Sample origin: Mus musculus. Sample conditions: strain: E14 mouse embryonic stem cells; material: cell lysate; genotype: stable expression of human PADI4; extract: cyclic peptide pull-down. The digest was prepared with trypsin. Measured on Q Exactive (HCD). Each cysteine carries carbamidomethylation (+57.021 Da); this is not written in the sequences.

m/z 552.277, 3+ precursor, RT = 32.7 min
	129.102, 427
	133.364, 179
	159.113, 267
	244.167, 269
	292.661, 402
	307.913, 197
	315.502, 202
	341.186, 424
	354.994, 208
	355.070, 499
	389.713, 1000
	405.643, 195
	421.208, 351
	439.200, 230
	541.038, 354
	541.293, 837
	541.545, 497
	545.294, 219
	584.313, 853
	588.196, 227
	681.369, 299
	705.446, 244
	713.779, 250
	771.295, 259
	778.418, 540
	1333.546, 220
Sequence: SSAGPGPPPEPPPPSQR
Reliability: low, 60%
Neutral mass: 1653.809 Da
Marked peaks:
292.661	y5++
341.186	y6++
389.713	y7++
421.208	int PPPE
584.313	y5+
681.369	y6+
778.418	y7+